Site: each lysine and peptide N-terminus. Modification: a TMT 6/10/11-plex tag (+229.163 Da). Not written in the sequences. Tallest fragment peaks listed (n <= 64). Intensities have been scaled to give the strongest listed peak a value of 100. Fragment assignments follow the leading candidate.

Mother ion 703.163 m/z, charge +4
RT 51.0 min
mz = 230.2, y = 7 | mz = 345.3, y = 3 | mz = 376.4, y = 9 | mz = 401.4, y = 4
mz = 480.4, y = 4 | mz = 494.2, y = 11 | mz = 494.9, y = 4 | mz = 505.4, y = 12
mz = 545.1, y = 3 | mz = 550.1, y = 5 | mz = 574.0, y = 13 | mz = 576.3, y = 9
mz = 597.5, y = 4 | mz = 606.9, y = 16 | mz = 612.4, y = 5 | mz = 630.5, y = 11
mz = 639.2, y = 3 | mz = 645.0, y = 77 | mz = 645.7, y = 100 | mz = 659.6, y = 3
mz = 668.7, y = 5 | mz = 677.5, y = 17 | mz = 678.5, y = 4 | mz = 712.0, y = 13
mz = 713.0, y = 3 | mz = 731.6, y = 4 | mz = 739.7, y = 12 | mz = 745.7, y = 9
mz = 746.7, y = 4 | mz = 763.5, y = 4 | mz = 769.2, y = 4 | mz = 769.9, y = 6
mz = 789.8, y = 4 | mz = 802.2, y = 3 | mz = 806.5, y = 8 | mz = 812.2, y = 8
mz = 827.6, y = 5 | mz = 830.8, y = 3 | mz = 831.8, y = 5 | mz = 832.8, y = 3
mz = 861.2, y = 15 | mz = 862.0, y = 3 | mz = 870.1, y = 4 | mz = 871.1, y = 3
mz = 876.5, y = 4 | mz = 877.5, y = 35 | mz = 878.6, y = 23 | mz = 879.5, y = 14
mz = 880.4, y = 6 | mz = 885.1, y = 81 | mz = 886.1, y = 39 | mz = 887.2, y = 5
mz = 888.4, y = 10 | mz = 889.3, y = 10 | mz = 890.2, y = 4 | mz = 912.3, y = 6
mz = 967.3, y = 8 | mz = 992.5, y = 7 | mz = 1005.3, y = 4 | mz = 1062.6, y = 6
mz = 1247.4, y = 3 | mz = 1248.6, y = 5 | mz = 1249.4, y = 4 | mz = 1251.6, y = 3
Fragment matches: y1 +K at 376.4, y2 +E at 505.4, y3 +A at 576.3, y4 +T at 677.5, y5 +E at 806.5, y6 +A at 877.5, y7 +D at 992.5, y13++ at 912.3, y15++ +GE at 1005.3, b3++ +TLK at 401.4, b5++ +GE at 494.2, b11+++ at 606.9, b12++ +D at 967.3, b12+++ at 645.0, b14+++ +AE at 712.0, b15+++ +T at 745.7, y4 13C at 678.5, y6 13C at 878.6
Best match: TLKGETTTKAVDAETAEK, 0.99
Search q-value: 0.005
From protein: Immunoglobulin G-binding protein G (spg, P06654)
Stretches of unproven order: T1-K3, G4-E5, T6-V11

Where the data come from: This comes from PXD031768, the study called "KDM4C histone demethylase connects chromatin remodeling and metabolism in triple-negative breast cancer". The sample material stems from Homo sapiens. Sample details: extract: KDM4C chromatin immunoprecipitation (RIME). Digestion was done with trypsin. Instrument: LTQ Orbitrap Velos; fragmentation: CID. Expect fragment mass errors of up to 0.5 m/z.